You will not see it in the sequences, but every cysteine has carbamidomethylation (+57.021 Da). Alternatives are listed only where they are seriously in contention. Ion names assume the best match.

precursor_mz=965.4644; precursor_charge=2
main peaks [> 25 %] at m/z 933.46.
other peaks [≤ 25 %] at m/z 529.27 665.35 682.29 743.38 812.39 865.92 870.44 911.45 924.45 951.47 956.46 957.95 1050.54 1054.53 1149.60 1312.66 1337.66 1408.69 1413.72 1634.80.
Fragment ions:
  529.27 y5
  665.35 y12(2+)
  812.39 y8
  933.46 prec-CH4SO(2+)
  951.47 y9-NH3
  956.46 prec-H2O(2+)
  1050.54 y10-NH3
  1054.53 b8-CH4SO
  1149.60 y11-NH3
  1312.66 y12-NH3
  1337.66 b11-CH4SO
  1408.69 b12-CH4SO
  1413.72 y13-NH3
Best match: (ac)-M(ox)YFTYVVRPGEAPEGR, tentative, 60%; else none of these, tentative, 40%

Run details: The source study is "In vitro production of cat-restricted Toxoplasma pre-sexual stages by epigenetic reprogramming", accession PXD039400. Species listed for the study: Homo sapiens and Toxoplasma gondii RH. Recorded for this sample: strain: RH AP2XII-1 mAID / AP2XI-2 mAID; material: infected human foreskin fibroblast cells; genotype: AP2XII-1 and AP2XI-2 conditional double knockdown (auxin-inducible degron); treatment: indole-3-acetic acid (AP2 depletion); time: 48 h; medium: DMEM with 10% fetal bovine serum. The protein sample was treated with trypsin for digestion. Instrument for these spectra: Q Exactive HF.